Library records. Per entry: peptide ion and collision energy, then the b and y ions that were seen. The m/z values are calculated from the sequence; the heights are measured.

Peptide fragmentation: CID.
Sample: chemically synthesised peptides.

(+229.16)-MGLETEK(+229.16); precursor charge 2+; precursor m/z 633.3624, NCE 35
905.514: 999 [y6]
606.366: 939 [y3]
376.276: 749 [y1]
660.359: 739 [b4]
531.316: 659 [b3]
735.409: 559 [y4]
890.449: 500 [b6]
361.211: 470 [b1]
418.232: 340 [b2]
505.318: 260 [y2]
761.406: 210 [b5]
848.493: 180 [y5]

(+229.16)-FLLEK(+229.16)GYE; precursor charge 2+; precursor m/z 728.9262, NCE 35
655.400: 999 [b7²⁺]
545.357: 879 [b5²⁺]
573.868: 789 [b6²⁺]
1080.614: 739 [y7]
967.530: 709 [y6]
490.323: 649 [b2]
377.239: 569 [b1]
603.407: 549 [b3]
854.446: 529 [y5]
732.449: 200 [b4]
725.403: 30 [y4]
540.811: 10 [y7²⁺]
1089.707: 10 [b5]
1146.729: 10 [b6]

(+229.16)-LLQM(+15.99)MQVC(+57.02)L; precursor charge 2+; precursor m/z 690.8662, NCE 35
1089.600: 999 [b7]
292.133: 430 [y2]
990.531: 320 [b6]
391.201: 150 [y3]
519.260: 120 [y4]
862.473: 110 [b5]
731.432: 80 [b4]
456.338: 70 [b2]
650.300: 70 [y5]
1038.478: 70 [y8]
584.397: 60 [b3]
925.394: 60 [y7]
797.335: 50 [y6]
343.254: 40 [b1]

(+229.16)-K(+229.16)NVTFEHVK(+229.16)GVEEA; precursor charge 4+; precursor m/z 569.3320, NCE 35
589.353: 999 [b6²⁺]
438.924: 975 [b7³⁺]
591.033: 828 [b9³⁺]
643.063: 779 [b11³⁺]
657.882: 658 [b7²⁺]
686.077: 414 [b12³⁺]
707.416: 341 [b8²⁺]
524.831: 292 [b5²⁺]
861.488: 268 [y6]
471.947: 195 [b8³⁺]
610.040: 195 [b10³⁺]
525.286: 122 [y12³⁺]
729.091: 97 [b13³⁺]
400.773: 73 [b3²⁺]
451.297: 73 [b4²⁺]
687.367: 73 [y10²⁺]
701.471: 73 [b2]
960.556: 73 [y7]
294.218: 49 [b1²⁺]
351.239: 49 [b2²⁺]
504.230: 49 [y5]
737.891: 49 [y11²⁺]
447.209: 24 [y4]
563.300: 24 [y13³⁺]
613.833: 24 [y9²⁺]
787.425: 24 [y12²⁺]

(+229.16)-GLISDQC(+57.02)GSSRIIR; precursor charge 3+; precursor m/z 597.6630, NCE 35
538.785: 999 [y9²⁺]
715.419: 989 [b5]
808.935: 480 [b13²⁺]
752.899: 270 [y13²⁺]
513.360: 250 [b3]
696.357: 220 [y12²⁺]
400.276: 150 [b2]
843.477: 80 [b6]
401.287: 70 [y3]
175.119: 50 [y1]
600.392: 50 [b4]
639.815: 50 [y11²⁺]
287.192: 40 [b1]
288.203: 30 [y2]
394.741: 30 [y7²⁺]
474.756: 30 [y8²⁺]
366.230: 20 [y6²⁺]
557.388: 20 [y4]
644.420: 20 [y5]
788.474: 20 [y7]
322.714: 10 [y5²⁺]
1076.563: 10 [y9]

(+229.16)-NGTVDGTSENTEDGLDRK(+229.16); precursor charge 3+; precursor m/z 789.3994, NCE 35
409.258: 999 [y5²⁺]
716.378: 819 [b5]
825.910: 529 [y13²⁺]
1549.682: 370 [b13]
817.509: 220 [y5]
376.276: 210 [y1]
638.838: 210 [y9²⁺]
266.692: 200 [y2²⁺]
466.772: 150 [y6²⁺]
883.424: 130 [y14²⁺]
532.377: 120 [y2]
601.351: 120 [b4]
703.360: 120 [y10²⁺]
874.447: 100 [b7]
932.958: 90 [y15²⁺]
1090.521: 90 [b9]
502.282: 70 [b3]
746.876: 70 [y11²⁺]
1011.992: 70 [y17²⁺]
773.399: 60 [b6]
932.536: 60 [y6]
983.482: 50 [y16²⁺]
344.213: 40 [b1]
647.404: 40 [y3]
961.479: 40 [b8]
1061.579: 40 [y7]
1434.655: 40 [b12]
760.488: 30 [y4]
1276.669: 30 [y9]
324.206: 20 [y3²⁺]
401.235: 20 [b2]
1204.564: 20 [b10]
581.817: 10 [y8²⁺]
1162.627: 10 [y8]

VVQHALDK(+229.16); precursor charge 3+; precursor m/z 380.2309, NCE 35
470.774: 999 [y6²⁺]
520.309: 330 [y7²⁺]
491.303: 210 [y2]
199.144: 160 [b2]
324.695: 60 [b6²⁺]
376.276: 50 [y1]
406.745: 40 [y5²⁺]
302.697: 30 [y3²⁺]
246.155: 20 [y2²⁺]
338.216: 20 [y4²⁺]
535.299: 20 [b5]
604.387: 20 [y3]
675.424: 20 [y4]
268.153: 10 [b5²⁺]
464.262: 10 [b4]
648.383: 10 [b6]

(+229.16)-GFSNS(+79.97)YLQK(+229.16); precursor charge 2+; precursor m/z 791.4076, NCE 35
780.482: 999 [y4]
376.276: 819 [y1]
504.334: 559 [y2]
1206.539: 490 [b8]
617.418: 400 [y3]
635.335: 360 [b4]
434.260: 310 [b2]
1078.481: 310 [b7]
1148.555: 180 [y7]
947.480: 150 [y5]
521.292: 100 [b3]
287.192: 90 [b1]
1295.623: 70 [y8]
531.265: 60 [y6²⁺]
574.781: 50 [y7²⁺]
474.244: 40 [y5²⁺]
802.333: 40 [b5]
1061.523: 40 [y6]
965.397: 30 [b6]

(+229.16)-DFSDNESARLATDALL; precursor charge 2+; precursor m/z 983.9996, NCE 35
826.392: 999 [b13²⁺]
918.452: 400 [b15²⁺]
861.910: 270 [b14²⁺]
694.325: 240 [b4]
1273.675: 180 [y12]
345.197: 70 [b1]
937.410: 70 [b6]
1622.802: 60 [y15]
718.354: 50 [b11²⁺]
1030.589: 50 [y10]
626.294: 40 [b9²⁺]
808.367: 30 [b5]
943.557: 30 [y9]
492.266: 20 [b2]
579.298: 20 [b3]
768.878: 20 [b12²⁺]
872.520: 20 [y8]
1024.442: 20 [b7]
1095.479: 20 [b8]
1475.734: 20 [y14]
682.836: 10 [b10²⁺]
738.370: 10 [y14²⁺]
1159.632: 10 [y11]
1388.702: 10 [y13]

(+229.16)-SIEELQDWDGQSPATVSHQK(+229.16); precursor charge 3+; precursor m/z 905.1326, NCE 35
1096.631: 999 [y8]
1044.541: 833 [b7]
728.425: 799 [y4]
684.875: 633 [y11²⁺]
1345.647: 633 [b9]
548.819: 500 [y8²⁺]
835.428: 433 [y13²⁺]
929.514: 400 [b6]
376.276: 333 [y1]
827.494: 333 [y5]
1530.727: 333 [b11]
504.334: 300 [y2]
641.393: 300 [y3]
656.365: 300 [y10²⁺]
688.371: 300 [b4]
801.456: 300 [b5]
1183.663: 300 [y9]
1169.561: 266 [b19²⁺]
592.335: 233 [y9²⁺]
1230.620: 233 [b8]
1617.759: 233 [b12]
892.942: 200 [y14²⁺]
928.541: 200 [y6]
559.329: 133 [b3]
999.578: 133 [y7]
1402.669: 133 [b10]
414.250: 100 [y5²⁺]
464.774: 100 [y6²⁺]
742.389: 100 [y12²⁺]
956.971: 100 [y15²⁺]
1013.513: 100 [y16²⁺]
1105.532: 100 [b18²⁺]
364.716: 67 [y4²⁺]
430.286: 67 [b2]
1078.035: 67 [y17²⁺]
1199.098: 67 [y19²⁺]
1368.743: 67 [y11]
317.202: 33 [b1]
321.200: 33 [y3²⁺]

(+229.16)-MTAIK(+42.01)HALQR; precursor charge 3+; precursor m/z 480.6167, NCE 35
624.358: 999 [y5]
487.299: 579 [y4]
512.794: 529 [b7²⁺]
816.485: 500 [b5]
416.262: 470 [y3]
312.682: 450 [y5²⁺]
646.380: 390 [b4]
633.366: 300 [b9²⁺]
462.258: 290 [b2]
397.735: 280 [y6²⁺]
533.295: 270 [b3]
569.336: 180 [b8²⁺]
408.746: 150 [b5²⁺]
489.796: 140 [y8²⁺]
794.463: 130 [y6]
454.277: 110 [y7²⁺]
175.119: 100 [y1]
303.178: 90 [y2]
540.320: 40 [y9²⁺]
208.634: 30 [y3²⁺]
361.211: 20 [b1]
907.547: 20 [y7]

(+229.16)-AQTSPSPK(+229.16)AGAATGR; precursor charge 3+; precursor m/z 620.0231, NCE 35
529.319: 999 [y9²⁺]
842.475: 500 [b14²⁺]
779.431: 445 [y14²⁺]
664.878: 391 [y12²⁺]
727.922: 380 [b11²⁺]
715.402: 369 [y13²⁺]
763.441: 369 [b12²⁺]
530.314: 348 [b3]
603.321: 261 [y7]
663.893: 239 [b9²⁺]
801.430: 228 [b6]
628.374: 195 [b8²⁺]
532.284: 185 [y6]
813.964: 185 [b13²⁺]
301.207: 163 [b1]
429.266: 163 [b2]
692.403: 163 [b10²⁺]
714.398: 119 [b5]
572.835: 109 [y10²⁺]
1057.632: 65 [y9]
1241.716: 54 [y11]
302.164: 43 [y7²⁺]
404.225: 43 [y4]
333.188: 33 [y3]
480.793: 33 [y8²⁺]
475.262: 22 [y5]
232.140: 11 [y2]
1144.664: 11 [y10]
1328.748: 11 [y12]

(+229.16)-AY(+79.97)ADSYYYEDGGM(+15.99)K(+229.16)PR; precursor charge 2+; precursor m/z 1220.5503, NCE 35
1550.593: 999 [b10]
890.508: 989 [y6]
730.301: 539 [b4]
1710.799: 350 [y12]
1143.460: 190 [b7]
1005.535: 120 [y7]
1435.566: 120 [b9]
730.856: 100 [y10²⁺]
1134.578: 90 [y8]
1297.641: 90 [y9]
1306.523: 80 [b8]
1460.704: 80 [y10]
1070.450: 60 [y15²⁺]
855.903: 40 [y12²⁺]
544.237: 30 [b2]
615.274: 30 [b3]
629.430: 30 [y3]
817.333: 30 [b5]
980.396: 30 [b6]
1133.494: 30 [b15²⁺]
1623.767: 30 [y11]
1825.826: 30 [y13]
833.486: 20 [y5]
1084.968: 20 [b14²⁺]
1607.614: 20 [b11]
1811.671: 20 [b13]
649.324: 10 [y9²⁺]
776.465: 10 [y4]
1664.635: 10 [b12]
1896.864: 10 [y14]